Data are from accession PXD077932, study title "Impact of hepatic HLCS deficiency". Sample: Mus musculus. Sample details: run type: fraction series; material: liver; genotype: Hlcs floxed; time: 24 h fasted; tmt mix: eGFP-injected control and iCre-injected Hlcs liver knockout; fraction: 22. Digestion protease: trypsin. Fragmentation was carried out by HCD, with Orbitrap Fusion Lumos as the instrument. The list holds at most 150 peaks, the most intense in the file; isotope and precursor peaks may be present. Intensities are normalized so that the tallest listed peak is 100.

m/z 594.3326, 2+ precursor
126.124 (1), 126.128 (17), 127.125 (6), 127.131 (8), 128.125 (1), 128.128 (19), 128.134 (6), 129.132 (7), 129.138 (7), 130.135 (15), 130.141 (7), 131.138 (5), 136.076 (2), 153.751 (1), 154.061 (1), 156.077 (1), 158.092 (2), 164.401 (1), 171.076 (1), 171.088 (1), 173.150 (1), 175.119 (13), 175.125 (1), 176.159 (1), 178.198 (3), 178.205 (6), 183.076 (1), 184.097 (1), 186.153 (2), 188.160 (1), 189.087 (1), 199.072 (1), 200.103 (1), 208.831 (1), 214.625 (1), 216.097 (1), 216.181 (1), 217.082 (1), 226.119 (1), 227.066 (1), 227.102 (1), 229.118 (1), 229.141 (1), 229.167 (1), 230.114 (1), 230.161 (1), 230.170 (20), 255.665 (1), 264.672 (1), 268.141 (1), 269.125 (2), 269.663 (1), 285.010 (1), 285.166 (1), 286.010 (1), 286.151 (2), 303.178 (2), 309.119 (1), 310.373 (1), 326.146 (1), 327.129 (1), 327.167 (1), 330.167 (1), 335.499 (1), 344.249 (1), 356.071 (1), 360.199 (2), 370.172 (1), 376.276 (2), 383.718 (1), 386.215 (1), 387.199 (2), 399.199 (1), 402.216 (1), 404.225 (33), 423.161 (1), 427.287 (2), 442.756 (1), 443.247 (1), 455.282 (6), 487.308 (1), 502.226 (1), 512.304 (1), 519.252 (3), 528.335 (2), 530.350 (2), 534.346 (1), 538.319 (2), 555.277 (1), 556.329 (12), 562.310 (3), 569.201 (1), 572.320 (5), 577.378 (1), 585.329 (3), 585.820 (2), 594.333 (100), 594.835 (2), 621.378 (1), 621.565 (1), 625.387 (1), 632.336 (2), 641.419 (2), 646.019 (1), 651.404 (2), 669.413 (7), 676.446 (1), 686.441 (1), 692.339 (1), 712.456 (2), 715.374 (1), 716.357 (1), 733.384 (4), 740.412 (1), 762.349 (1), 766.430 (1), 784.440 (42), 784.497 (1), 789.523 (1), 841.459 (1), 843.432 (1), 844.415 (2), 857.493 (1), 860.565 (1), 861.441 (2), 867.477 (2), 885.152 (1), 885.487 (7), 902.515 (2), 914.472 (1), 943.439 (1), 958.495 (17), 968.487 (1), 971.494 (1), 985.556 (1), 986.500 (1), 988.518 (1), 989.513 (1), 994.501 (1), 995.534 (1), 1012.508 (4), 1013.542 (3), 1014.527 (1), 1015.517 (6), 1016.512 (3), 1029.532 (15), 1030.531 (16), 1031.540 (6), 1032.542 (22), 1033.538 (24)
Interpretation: [TMT6plex]-PQTLDTQR, probability 99%
Error: -0.2 ppm
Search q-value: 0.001
From protein: Choline dehydrogenase, mitochondrial (Chdh, Q8BJ64)
Protein positions: 589-596
Observed mass: 1186.651 Da
Ions assigned:
* 126.124 = reporter
* 126.128 = reporter
* 127.125 = reporter
* 127.131 = reporter
* 128.125 = reporter
* 128.128 = reporter
* 128.134 = reporter
* 129.132 = reporter
* 129.138 = reporter
* 130.135 = reporter
* 130.141 = reporter
* 131.138 = reporter
* 158.092 = y1-NH3
* 175.119 = y1
* 189.087 = internal DT-CO
* 199.072 = internal DT-H2O
* 217.082 = internal DT
* 229.118 = internal LD
* 230.114 = internal QT
* 230.170 = cleaved tag
* 285.166 = y2-H2O
* 286.151 = y2-NH3
* 303.178 = y2
* 330.167 = internal TLD
* 386.215 = y3-H2O
* 387.199 = y3-NH3
* 404.225 = y3
* 427.287 = a2
* 455.282 = b2
* 502.226 = y4-NH3
* 519.252 = y4
* 528.335 = a3
* 538.319 = b3-H2O
* 556.329 = b3
* 585.329 = precursor-H2O++
* 585.820 = precursor-NH3++
* 594.333 = precursor++
* 594.835 = precursor++ 13C
* 632.336 = y5
* 641.419 = a4
* 651.404 = b4-H2O
* 669.413 = b4
* 715.374 = y6-H2O
* 716.357 = y6-NH3
* 733.384 = y6
* 766.430 = b5-H2O
* 784.440 = b5
* 843.432 = y7-H2O
* 844.415 = y7-NH3
* 857.493 = a6
* 861.441 = y7
* 867.477 = b6-H2O
* 885.487 = b6
* 985.556 = a7
* 995.534 = b7-H2O
* 1013.542 = b7